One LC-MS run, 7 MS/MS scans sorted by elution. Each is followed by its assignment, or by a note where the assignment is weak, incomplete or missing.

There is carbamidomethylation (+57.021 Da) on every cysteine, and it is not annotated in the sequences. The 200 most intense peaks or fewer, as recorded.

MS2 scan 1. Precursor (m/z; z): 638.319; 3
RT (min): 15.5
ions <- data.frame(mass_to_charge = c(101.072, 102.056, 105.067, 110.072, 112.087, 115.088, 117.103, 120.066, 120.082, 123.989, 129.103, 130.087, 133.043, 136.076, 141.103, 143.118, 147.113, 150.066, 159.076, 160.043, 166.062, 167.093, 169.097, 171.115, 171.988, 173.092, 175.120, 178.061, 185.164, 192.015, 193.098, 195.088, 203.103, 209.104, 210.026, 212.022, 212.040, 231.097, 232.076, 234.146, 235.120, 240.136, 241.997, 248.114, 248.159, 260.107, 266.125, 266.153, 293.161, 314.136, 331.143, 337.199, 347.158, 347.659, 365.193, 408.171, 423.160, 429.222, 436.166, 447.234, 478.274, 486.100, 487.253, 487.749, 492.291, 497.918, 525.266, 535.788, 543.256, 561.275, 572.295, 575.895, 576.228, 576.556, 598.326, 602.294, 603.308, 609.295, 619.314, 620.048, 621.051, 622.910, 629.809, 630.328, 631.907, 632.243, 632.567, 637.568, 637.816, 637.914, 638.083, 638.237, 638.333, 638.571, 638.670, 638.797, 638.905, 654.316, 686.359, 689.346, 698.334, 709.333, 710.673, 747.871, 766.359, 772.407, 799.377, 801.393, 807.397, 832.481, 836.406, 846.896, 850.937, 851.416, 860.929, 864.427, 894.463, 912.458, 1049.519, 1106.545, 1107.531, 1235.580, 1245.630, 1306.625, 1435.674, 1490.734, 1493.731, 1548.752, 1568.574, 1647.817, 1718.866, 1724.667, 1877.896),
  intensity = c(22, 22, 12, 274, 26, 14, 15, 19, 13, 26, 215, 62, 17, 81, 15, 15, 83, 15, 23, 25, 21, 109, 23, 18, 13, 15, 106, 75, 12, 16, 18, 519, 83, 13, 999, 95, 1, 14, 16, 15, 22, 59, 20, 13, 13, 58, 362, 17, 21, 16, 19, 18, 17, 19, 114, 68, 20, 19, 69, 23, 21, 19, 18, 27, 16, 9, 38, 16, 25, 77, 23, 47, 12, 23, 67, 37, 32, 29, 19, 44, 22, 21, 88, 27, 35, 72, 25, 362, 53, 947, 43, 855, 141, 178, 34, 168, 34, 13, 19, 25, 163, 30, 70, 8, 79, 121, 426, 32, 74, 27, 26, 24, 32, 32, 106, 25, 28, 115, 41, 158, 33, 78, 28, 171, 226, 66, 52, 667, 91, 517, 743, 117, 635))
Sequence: unassigned

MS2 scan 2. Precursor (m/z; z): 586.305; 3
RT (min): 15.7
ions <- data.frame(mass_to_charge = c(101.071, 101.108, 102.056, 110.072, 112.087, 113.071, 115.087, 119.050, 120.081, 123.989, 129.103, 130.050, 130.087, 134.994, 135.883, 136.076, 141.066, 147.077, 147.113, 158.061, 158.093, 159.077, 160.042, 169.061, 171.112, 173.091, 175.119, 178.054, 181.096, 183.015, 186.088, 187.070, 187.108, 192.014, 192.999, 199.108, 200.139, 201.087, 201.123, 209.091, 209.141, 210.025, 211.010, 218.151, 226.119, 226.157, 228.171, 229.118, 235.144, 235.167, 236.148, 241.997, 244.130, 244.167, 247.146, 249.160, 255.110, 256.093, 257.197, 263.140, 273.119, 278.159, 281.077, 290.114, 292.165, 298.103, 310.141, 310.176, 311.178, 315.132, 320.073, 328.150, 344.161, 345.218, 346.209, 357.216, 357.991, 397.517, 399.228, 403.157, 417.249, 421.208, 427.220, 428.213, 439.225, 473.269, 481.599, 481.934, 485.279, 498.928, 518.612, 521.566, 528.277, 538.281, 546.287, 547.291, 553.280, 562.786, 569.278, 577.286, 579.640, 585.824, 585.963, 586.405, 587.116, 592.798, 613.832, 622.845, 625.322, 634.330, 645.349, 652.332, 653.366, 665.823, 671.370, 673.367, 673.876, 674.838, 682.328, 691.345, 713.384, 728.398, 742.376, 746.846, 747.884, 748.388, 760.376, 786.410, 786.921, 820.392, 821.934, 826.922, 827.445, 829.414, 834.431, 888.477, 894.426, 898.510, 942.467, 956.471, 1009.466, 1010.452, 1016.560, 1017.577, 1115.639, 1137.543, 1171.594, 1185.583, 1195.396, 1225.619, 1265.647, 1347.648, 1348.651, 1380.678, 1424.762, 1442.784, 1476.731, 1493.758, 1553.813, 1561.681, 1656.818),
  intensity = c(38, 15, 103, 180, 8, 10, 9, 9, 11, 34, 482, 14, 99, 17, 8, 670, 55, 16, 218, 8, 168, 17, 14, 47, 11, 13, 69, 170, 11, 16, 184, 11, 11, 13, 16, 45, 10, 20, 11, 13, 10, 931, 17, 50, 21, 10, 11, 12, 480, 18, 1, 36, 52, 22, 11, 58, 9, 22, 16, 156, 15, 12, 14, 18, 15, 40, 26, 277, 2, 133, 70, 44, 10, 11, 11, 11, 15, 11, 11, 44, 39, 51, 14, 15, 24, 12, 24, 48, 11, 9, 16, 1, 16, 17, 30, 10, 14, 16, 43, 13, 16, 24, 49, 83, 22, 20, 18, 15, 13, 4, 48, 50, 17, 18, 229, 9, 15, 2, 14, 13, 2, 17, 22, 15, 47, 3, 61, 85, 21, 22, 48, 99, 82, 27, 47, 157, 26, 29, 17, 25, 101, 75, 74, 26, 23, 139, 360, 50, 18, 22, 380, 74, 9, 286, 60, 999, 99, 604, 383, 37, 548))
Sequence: VYLDKKDQNNVEYK as its M+1 isotope, 99%
Chemical formula: C78H122N20O26
Explained intensity: 42%
Species: Acanthamoeba castellanii
Order not fixed by the main ion series: Q8-N9
Assigned peaks:
101.071 → immonium Q
101.108 → immonium K
102.056 → immonium E
129.103 → y1-18
130.087 → y1-17
136.076 → immonium Y
147.077 → y2-17^2
147.113 → y1
235.144 → a2
236.148 → a2 13C
263.140 → b2
292.165 → y2-18
310.176 → y2
311.178 → y2 13C
357.216 → LDK internal
421.208 → y3-18
439.225 → y3
538.281 → y4
569.278 → y9^2
634.330 → y5-18
652.332 → y5
682.328 → y11-17^2
820.392 → y13-17^2
894.426 → y7
1009.466 → y8
1137.543 → y9
1265.647 → y10
1380.678 → y11
1476.731 → y12-17
1493.758 → y12
1656.818 → y13

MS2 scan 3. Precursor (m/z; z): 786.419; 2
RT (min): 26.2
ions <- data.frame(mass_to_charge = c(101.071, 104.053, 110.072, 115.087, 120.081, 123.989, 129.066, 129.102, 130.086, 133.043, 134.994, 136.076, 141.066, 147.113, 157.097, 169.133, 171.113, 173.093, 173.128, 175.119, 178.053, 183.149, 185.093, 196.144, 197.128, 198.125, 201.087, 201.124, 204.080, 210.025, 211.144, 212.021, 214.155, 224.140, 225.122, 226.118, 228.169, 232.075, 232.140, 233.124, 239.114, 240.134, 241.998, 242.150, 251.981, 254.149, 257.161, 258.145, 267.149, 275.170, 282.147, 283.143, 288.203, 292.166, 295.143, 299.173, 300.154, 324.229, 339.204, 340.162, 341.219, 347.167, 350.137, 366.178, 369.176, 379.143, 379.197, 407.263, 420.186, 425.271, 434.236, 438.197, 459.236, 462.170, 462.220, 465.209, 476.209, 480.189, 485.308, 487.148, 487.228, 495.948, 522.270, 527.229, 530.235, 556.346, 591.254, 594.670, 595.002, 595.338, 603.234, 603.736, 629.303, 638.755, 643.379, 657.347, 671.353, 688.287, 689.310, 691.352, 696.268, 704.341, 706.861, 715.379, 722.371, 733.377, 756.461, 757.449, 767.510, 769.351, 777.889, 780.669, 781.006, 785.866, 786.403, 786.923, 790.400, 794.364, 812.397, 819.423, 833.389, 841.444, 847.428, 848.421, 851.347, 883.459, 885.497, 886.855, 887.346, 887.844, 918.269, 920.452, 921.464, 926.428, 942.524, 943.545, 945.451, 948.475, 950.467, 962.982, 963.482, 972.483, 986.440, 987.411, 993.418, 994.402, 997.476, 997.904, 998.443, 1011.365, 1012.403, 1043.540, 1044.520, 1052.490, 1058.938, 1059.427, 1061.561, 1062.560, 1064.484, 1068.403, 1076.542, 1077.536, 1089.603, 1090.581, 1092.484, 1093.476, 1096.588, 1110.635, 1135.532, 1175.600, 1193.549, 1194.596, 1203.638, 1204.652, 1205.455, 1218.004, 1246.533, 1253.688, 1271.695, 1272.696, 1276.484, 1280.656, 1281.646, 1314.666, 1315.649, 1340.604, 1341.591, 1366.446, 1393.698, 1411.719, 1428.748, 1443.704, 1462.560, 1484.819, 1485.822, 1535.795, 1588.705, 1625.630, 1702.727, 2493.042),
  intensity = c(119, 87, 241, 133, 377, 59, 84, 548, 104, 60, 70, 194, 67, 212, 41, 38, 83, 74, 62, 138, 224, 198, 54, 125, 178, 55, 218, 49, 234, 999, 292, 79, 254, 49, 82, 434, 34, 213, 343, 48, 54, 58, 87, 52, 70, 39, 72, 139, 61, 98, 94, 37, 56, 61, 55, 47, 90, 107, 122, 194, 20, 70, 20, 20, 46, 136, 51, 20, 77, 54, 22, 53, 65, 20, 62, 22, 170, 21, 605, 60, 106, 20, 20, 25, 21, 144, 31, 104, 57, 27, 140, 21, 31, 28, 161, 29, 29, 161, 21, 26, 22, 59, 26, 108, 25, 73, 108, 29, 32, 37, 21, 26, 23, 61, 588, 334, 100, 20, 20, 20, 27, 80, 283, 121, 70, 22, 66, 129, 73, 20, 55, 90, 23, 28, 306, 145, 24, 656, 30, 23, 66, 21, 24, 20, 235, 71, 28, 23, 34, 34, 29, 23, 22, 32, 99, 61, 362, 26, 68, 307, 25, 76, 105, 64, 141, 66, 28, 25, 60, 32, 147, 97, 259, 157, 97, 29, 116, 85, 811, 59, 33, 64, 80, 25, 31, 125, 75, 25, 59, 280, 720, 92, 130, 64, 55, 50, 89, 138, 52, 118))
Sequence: AAPQNFGELSAPLQK as its M+1 isotope, 99%
Chemical formula: C70H111N19O22
Explained intensity: 25%
Species: Acanthamoeba castellanii
Order not fixed by the main ion series: P12-L13
Assigned peaks:
101.071 → immonium Q
115.087 → a2
120.081 → immonium F
129.102 → y1-18
130.086 → y1-17
147.113 → y1
240.134 → b3
257.161 → y2-18
258.145 → y2-17
275.170 → y2
282.147 → GEL-18 internal
300.154 → GEL internal
339.204 → PLQ internal
340.162 → PQN internal
465.209 → b5-17
485.308 → y4
487.228 → PQNF internal
556.346 → y5
629.303 → b6
643.379 → y6
657.347 → y12-18^2
756.461 → y7
885.497 → y8
942.524 → y9
997.476 → b10-18
1089.603 → y10
1203.638 → y11
1314.666 → y12-17
1411.719 → y13-17
1428.748 → y13

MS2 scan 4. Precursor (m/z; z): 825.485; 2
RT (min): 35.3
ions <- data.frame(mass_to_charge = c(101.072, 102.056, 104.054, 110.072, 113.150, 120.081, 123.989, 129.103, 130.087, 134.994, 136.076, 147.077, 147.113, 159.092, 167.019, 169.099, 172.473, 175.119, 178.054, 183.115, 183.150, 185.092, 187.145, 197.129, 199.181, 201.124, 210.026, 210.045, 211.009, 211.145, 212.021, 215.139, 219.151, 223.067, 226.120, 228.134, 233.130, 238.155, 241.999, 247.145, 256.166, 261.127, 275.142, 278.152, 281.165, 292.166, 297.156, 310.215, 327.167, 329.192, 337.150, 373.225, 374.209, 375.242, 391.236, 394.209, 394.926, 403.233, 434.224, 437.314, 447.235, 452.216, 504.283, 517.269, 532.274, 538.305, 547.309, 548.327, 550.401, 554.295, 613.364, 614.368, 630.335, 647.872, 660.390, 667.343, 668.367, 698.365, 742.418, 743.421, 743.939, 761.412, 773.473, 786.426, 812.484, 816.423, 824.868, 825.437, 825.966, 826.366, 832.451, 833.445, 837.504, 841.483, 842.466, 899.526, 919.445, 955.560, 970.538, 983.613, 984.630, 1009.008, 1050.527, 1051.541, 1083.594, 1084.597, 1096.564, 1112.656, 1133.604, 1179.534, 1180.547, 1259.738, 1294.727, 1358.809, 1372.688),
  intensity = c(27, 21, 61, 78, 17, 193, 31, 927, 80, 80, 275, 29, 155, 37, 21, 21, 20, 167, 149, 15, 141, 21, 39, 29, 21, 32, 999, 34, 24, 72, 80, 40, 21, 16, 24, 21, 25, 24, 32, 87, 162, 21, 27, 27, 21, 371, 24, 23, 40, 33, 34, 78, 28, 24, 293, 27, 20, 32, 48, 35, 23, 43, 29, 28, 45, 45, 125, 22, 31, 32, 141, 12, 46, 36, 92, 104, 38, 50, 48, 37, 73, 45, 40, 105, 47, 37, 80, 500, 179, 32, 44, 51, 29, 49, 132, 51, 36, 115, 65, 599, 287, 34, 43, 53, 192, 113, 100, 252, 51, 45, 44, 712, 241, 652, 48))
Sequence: unknown

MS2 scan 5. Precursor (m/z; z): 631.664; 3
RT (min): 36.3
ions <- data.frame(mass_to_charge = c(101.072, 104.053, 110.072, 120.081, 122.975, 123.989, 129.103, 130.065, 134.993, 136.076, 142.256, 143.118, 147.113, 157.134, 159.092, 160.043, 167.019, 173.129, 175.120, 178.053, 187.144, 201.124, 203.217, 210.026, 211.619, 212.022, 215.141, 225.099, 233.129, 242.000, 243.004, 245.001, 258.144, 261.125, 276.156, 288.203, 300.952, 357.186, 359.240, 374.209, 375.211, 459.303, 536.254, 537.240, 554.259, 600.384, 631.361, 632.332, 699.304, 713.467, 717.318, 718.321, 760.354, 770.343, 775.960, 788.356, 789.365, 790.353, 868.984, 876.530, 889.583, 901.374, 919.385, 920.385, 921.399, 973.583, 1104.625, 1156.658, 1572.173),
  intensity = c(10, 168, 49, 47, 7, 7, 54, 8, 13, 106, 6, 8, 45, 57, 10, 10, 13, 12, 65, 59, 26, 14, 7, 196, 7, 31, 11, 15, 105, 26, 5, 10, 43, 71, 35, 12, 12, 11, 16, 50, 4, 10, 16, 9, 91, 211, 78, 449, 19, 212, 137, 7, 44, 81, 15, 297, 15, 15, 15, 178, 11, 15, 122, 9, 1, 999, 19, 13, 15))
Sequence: HSLTDYAMPYLIQAIR as its M+1 isotope, 99%
Chemical formula: C86H134N22O24S
Explained intensity: 66%
Species: Acanthamoeba castellanii
Order not fixed by the main ion series: H1-S2, L3-D5, I12-Q13
Assigned peaks:
101.072 → immonium Q
104.053 → immonium M
110.072 → immonium H
136.076 → immonium Y
173.129 → SL-28 internal
175.120 → y1
187.144 → LT-28 internal
201.124 → SL internal
215.141 → LT internal
225.099 → b2
233.129 → PY-28 internal
261.125 → PY internal
288.203 → y2
359.240 → y3
374.209 → PYL internal
375.211 → PYL internal 13C
554.259 → b5
600.384 → y5
699.304 → b6-18
713.467 → y6
717.318 → b6
718.321 → b6 13C
770.343 → b7-18
788.356 → b7
789.365 → b7 13C
876.530 → y7
973.583 → y8
1104.625 → y9

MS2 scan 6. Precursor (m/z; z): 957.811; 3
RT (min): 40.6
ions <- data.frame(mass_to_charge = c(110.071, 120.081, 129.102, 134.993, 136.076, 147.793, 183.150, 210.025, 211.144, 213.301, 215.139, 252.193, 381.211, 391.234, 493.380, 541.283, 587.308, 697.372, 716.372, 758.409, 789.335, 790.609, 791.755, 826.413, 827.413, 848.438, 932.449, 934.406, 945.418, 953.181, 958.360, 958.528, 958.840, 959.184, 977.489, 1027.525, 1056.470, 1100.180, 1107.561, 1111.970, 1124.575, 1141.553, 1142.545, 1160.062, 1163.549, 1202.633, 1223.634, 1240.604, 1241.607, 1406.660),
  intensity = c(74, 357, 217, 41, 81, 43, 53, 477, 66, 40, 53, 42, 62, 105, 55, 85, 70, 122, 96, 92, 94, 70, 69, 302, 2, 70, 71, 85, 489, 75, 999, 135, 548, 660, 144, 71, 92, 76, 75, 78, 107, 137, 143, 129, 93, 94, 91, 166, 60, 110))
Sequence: YKVYPIYDFACPIVDSIEGVTHAGR as its M+1 isotope, 90%
Chemical formula: C132H196N32O38S
Explained intensity: 17%
Species: Acanthamoeba castellanii
Order not fixed by the main ion series: Y1-V3, Y4-V14, D15-I17, G19-V20, T21-R25
Assigned peaks:
110.071 → immonium H
120.081 → immonium F
136.076 → immonium Y
391.234 → b3
541.283 → y5
697.372 → y7
826.413 → y8
827.413 → y8 13C
1141.553 → y11

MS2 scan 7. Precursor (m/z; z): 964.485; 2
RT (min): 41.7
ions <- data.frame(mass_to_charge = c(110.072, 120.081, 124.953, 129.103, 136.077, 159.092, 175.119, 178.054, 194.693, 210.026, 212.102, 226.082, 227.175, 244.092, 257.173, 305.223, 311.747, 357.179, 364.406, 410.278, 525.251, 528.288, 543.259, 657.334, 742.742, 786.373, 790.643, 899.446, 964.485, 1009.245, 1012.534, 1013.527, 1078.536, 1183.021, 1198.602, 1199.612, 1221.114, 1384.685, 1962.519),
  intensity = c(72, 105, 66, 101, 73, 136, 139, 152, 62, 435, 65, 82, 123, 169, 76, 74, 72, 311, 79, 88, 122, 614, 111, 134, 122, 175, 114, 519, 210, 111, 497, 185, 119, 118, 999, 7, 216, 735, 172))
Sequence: ENLWWWLIEEPGQAR as its M+1 isotope, 99%
Chemical formula: C91H127N23O24
Explained intensity: 63%
Species: Acanthamoeba castellanii
Order not fixed by the main ion series: E1-N2, P11-A14
Assigned peaks:
159.092 → immonium W
175.119 → y1
226.082 → b2-18
227.175 → LI internal
244.092 → b2
357.179 → b3
525.251 → b4-18
528.288 → y5
543.259 → b4
657.334 → y6
786.373 → y7
899.446 → y8
1012.534 → y9
1198.602 → y10
1199.612 → y10 13C
1384.685 → y11

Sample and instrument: The sample comes from Acanthamoeba castellanii str. Neff. Cysts bead-beaten, cyst walls purified on Percoll gradient and membrane filtration, reduced, alkylated, trypsin or chymotrypsin digestion; C18 nanoUPLC, 2-40% ACN gradient 40 or 90 min, Q Exactive or Q Exactive HF, data-dependent. Recorded for this sample: strain: Neff; material: purified mature cyst walls. Digestion enzyme: trypsin.